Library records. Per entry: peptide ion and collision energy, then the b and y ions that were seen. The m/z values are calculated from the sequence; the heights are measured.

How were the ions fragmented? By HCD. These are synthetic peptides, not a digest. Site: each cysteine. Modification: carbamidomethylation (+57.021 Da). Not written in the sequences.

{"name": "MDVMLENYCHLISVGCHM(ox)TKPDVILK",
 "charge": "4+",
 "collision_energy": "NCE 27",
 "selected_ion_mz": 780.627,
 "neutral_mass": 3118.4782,
 "mz_array": [147.1128,247.0747,260.1969,346.1431,373.2809,472.3493,477.1836,590.2676,599.3367,655.3534,679.3520,684.4291,703.7987,707.8627,708.6970,757.3969,763.0514,800.9129,801.0657,812.5240,844.0799,857.4550,881.7746,913.5717,913.9970,925.4547,958.4775,982.5264,996.8198,1060.6071,1062.5417,1201.0948,1265.6162],
 "intensity_array": [137,999,185,826,37,103,103,53,55,31,15,116,20,113,32,72,54,273,210,26,399,148,560,63,88,656,288,87,227,26,65,20,45],
 "ion": ["y1","b2","y2","b3","y3","y4","b4","b5","y10 2+","y17 3+","y11 2+","y6","b11 2+","y12 2+","y18 3+","y13 2+","y19 3+","y14 2+","y20 3+","y7","y21 3+","y15 2+","y22 3+","y8","y16 2+","y23 3+","y24 3+","y17 2+","y25 3+","y9","y18 2+","y20 2+","y21 2+"]}

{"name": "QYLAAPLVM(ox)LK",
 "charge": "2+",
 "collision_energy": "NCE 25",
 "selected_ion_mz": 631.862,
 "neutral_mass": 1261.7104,
 "mz_array": [147.1128,260.1969,292.1292,358.7224,394.2409,405.2133,407.2323,429.7595,476.2504,486.3015,506.3007,547.2875,567.8332,619.3848,644.3402,716.4375,757.4243,787.4746,856.4927,858.5117,971.5958,1003.5281,1116.6122,1134.6592],
 "intensity_array": [20,22,269,99,44,205,60,4,64,17,32,58,4,19,2,999,2,366,3,402,324,4,3,15],
 "ion": ["y1","y2","b2","y6 2+","y7 2+","b3","y3","y8 2+","b4","y9 2+","y4","b5","y10 2+","y5","b6","y6","b7","y7","b8","y8","y9","b9","b10","y10"]}

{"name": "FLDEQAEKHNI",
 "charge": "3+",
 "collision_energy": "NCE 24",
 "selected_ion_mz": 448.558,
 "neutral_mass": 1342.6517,
 "mz_array": [132.1019,246.1448,261.1598,356.1928,376.1867,383.2037,420.2221,484.7434,505.2293,511.2987,542.2569,549.7643,598.7990,606.7858,633.2878,640.3413,711.3784,839.4370,961.4625],
 "intensity_array": [5,22,86,3,12,12,23,60,4,17,999,10,480,16,4,18,33,14,3],
 "ion": ["y1","y2","b2","y6 2+","b3","y3","y7 2+","y8 2+","b4","y4","y9 2+","b9 2+","y10 2+","b10 2+","b5","y5","y6","y7","b8"]}

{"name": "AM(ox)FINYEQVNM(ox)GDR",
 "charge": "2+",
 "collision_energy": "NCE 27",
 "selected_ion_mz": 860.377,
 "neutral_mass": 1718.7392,
 "mz_array": [175.1190,219.0798,290.1459,347.1674,366.1482,418.1900,479.2323,482.7113,494.2028,564.2429,593.2752,608.2457,621.2644,677.8065,707.3141,751.3406,756.3385,824.8583,835.3727,885.3811,964.4153,1013.4397,1112.5081,1127.4786,1226.5510,1241.5215,1354.6056,1373.5864,1501.6740,1545.6349],
 "intensity_array": [105,899,28,146,999,3,233,5,97,13,109,532,34,17,264,83,141,18,356,54,561,32,46,402,13,890,230,12,226,4],
 "ion": ["y1","b2","y2","y3","b3","y7 2+","b4","y8 2+","y4","y9 2+","b5","y5","y10 2+","y11 2+","y6","y12 2+","b6","y13 2+","y7","b7","y8","b8","b9","y9","b10","y10","y11","b11","y12","b13"]}

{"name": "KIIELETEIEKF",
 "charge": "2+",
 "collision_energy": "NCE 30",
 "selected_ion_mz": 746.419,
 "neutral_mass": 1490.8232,
 "mz_array": [166.0863,242.1863,294.1812,355.2704,423.2238,478.7686,484.3130,536.3079,597.3970,663.8794,665.3505,682.3714,726.4396,766.3981,827.4873,895.4407,956.5299,1008.5248,1069.6140,1137.5674,1198.6565,1250.6515,1363.7355],
 "intensity_array": [80,368,999,303,311,17,188,210,243,44,96,11,232,244,129,264,583,295,412,394,493,775,163],
 "ion": ["y1","b2","y2","b3","y3","b8 2+","b4","y4","b5","b11 2+","y5","y11 2+","b6","y6","b7","y7","b8","y8","b9","y9","b10","y10","y11"]}

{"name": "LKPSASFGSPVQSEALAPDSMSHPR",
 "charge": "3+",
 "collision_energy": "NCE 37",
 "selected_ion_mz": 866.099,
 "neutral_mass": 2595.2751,
 "mz_array": [175.1190,242.1863,272.1717,409.2306,463.7111,496.2627,499.2296,627.3032,699.3275,714.3351,829.3621,875.4622,926.4149,997.4520,1071.5834,1110.5360,1181.5731,1199.6418,1397.6478],
 "intensity_array": [282,114,229,49,136,98,54,65,44,491,203,105,999,403,96,179,125,72,138],
 "ion": ["y1","b2","y2","y3","y8 2+","y4","y9 2+","y5","y13 2+","y6","y7","b9","y8","y9","b11","y10","y11","b12","y13"]}

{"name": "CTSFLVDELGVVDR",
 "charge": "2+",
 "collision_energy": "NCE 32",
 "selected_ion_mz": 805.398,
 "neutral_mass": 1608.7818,
 "mz_array": [175.1190,262.0856,290.1459,349.1176,389.2143,488.2827,496.1860,545.3042,609.2701,658.3882,787.4308,902.4578,1001.5262,1114.6102,1261.6787,1348.7107,1449.7584],
 "intensity_array": [404,362,80,233,155,55,77,305,60,214,392,760,999,555,266,385,24],
 "ion": ["y1","b2","y2","b3","y3","y4","b4","y5","b5","y6","y7","y8","y9","y10","y11","y12","y13"]}